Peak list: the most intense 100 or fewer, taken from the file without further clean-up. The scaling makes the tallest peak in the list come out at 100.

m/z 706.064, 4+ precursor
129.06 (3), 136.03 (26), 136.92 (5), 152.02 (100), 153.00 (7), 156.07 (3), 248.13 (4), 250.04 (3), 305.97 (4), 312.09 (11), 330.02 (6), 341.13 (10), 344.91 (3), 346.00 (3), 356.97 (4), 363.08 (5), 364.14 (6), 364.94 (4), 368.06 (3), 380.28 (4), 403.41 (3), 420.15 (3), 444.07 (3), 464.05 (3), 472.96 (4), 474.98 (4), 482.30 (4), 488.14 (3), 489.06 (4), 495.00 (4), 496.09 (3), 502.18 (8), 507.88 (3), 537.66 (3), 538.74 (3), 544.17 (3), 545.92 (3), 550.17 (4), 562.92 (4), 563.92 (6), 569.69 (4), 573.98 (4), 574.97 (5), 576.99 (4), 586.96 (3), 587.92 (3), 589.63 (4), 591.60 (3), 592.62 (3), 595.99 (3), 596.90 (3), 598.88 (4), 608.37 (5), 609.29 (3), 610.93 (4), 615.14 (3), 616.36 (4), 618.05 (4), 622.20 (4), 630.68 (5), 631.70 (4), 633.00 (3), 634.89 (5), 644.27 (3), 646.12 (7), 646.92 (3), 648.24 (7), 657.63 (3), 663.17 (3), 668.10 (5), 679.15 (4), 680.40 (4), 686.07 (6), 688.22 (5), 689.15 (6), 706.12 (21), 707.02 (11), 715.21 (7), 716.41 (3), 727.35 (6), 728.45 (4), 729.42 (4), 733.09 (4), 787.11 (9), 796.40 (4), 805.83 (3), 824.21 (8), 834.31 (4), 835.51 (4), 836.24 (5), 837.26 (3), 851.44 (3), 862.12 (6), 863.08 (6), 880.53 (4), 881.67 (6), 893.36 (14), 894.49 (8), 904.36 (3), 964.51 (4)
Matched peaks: 502.18: y4+, 727.35: y6+, 488.14: b4+, 646.12: b6+, 796.40: y7-H3PO4+, 893.36: y8-H3PO4+, 341.13: b3-H2O+, 787.11: y14++ or y15-H3PO4++, 646.92: b6+ 13C, 728.45: y6+ 13C
Rank 1: SRDESASETSTPSEHSAAPS(ph)PQVEVR
ID confidence: 0.98
Mods: phosphorylation on S20 | Monoisotopic mass: 2820.2199 Da | Cleavages seen: 4 of 25 | Protein's organism: Mus musculus | Stretches of unproven order: S1-E4, S5-A6, S7-S20, P21-Q22, V23-R26

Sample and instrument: Organism of origin: Mus musculus. The sample: material: endothelial cells; extract: phosphopeptide enrichment, Fe-NTA. Spectrometer: Orbitrap Fusion Lumos. MS2 resolution: low (0.5 m/z tolerance).